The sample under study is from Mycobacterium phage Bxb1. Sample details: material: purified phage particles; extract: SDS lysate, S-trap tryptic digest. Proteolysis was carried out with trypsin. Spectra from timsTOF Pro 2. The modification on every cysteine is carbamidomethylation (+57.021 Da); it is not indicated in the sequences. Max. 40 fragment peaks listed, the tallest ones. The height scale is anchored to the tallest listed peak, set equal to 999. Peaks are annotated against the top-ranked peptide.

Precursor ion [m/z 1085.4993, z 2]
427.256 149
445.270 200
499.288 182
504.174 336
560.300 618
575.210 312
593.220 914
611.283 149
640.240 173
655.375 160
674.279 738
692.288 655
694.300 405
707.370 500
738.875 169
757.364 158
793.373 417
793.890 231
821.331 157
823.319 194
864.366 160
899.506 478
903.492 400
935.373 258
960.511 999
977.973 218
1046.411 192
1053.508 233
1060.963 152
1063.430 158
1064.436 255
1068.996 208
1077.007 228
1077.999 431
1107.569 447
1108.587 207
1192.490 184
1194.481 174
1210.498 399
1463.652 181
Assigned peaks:
445.270 y4
560.300 y5 +D
707.370 y6 +F
903.492 y8 +PV
960.511 y9 +G
1107.569 y10 +F
593.220 b6
692.288 b7 +V
821.331 b8 +E
935.373 b9 +N
1063.430 b10 +Q
1210.498 b11 +F
1463.652 b14 +GPV
504.174 b5-H2O
575.210 b6-H2O
674.279 b7-H2O
1046.411 b10-NH3
1192.490 b11-H2O
1053.508 parent-CH4SO 2+
Candidate: ESM[+15.9949]SAAVENQFGPVFDQLGK (confidence 90%)
Mods: oxidation on M3
Precursor mass error: -9.6 ppm
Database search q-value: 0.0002
Source protein: Tapemeasure protein (22, Q9B099)
Location: 163-182
Taxon: Mycobacterium phage